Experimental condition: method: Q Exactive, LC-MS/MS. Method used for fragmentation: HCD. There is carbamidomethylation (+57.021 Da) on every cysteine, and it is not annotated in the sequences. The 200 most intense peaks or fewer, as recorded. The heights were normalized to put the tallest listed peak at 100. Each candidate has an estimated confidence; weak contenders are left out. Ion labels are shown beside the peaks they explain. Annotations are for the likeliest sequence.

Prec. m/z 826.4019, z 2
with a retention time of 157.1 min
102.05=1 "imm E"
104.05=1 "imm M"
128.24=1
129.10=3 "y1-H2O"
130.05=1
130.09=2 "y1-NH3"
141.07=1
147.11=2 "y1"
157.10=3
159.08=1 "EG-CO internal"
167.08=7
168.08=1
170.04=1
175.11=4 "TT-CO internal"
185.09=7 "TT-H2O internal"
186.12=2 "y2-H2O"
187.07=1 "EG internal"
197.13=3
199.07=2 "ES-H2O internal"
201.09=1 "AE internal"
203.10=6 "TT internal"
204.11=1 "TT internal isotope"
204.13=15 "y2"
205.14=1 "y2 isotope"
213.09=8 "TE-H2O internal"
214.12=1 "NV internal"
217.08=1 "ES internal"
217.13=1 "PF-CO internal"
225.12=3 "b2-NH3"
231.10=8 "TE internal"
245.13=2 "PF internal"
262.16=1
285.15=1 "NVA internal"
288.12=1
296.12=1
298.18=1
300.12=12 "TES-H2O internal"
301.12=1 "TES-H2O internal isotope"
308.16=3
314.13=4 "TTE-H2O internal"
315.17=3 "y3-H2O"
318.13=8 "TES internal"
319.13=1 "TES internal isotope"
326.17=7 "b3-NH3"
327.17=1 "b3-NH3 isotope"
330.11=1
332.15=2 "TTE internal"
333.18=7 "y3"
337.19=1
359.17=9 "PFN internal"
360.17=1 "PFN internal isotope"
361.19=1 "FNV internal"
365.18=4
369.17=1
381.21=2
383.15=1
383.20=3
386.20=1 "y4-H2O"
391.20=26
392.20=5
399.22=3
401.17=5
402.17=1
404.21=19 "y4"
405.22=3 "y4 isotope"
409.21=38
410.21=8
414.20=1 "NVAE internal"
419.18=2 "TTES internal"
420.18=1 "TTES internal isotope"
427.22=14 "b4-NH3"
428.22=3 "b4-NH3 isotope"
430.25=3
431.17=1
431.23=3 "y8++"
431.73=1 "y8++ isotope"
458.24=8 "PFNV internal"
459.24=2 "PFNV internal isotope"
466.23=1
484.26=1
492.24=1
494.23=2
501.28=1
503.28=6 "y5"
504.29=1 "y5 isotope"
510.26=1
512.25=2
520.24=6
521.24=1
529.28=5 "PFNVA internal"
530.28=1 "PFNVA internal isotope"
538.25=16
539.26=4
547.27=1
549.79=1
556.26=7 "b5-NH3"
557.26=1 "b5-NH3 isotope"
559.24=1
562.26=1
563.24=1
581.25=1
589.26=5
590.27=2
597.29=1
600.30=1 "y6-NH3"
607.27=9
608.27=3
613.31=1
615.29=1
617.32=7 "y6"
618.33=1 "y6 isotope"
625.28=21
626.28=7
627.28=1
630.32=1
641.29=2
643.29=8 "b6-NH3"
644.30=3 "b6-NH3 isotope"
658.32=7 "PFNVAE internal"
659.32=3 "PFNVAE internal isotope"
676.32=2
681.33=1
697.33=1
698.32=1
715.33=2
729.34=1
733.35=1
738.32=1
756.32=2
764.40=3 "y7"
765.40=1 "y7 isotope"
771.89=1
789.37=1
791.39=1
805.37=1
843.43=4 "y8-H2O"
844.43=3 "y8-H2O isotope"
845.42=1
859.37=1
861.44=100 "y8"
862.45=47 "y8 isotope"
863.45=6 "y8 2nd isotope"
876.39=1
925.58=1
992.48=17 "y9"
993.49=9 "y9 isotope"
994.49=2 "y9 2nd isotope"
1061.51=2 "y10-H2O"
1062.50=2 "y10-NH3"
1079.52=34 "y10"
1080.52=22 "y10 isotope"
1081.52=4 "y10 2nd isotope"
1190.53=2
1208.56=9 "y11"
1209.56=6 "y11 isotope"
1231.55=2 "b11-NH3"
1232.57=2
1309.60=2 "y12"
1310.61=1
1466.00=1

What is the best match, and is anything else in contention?
  QLTTESMPFNVAEGK: confident, 99%

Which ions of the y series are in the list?
y1, y2, y3, y4, y5, y6, y7, y8, y9, y10, y11 and y12.

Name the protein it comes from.
Cell adhesion molecule CEACAM1 (CEACAM1, P13688), residues 35 to 49.

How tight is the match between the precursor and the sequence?
Using the theoretical m/z of 826.4034, one obtains an error of -1.9 ppm.

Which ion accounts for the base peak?
m/z 861.44 is assigned as y8, that is, the last 8 residues (PFNVAEGK), charge 1+.